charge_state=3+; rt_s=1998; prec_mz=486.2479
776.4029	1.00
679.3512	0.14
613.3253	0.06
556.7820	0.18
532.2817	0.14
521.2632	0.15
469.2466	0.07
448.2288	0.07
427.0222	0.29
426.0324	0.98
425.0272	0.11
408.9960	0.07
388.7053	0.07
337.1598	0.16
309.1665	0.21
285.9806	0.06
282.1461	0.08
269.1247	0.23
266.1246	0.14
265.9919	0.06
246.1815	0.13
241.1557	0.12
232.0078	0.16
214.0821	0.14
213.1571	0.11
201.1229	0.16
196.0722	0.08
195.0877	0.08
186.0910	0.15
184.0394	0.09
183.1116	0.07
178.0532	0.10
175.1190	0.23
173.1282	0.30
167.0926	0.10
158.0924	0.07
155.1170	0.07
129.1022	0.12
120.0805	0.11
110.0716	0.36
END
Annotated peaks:
imm(H)	110.0716
imm(F)	120.0805
y1-NH3	158.0924
y1	175.1190
b3-H2O	214.0821
int AGH	266.1246
int AAGH	337.1598
y8^2	388.7053
y9-H2O^2	448.2288
y11^2	521.2632
y6	532.2817
y12^2	556.7820
y13^2	613.3253
y7	679.3512
y8	776.4029
Best match: GSSLAAGHPFAATGGR [0.90]
Elemental formula: C62H97N21O20; Theoretical neutral mass: 1455.7219 Da; Bonds covered: 7 of 15; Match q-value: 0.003; Measured neutral mass: 1455.722 Da; Stretches of unproven order: G1-S3, A6-H8, A11-G15

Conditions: The digest was prepared with trypsin.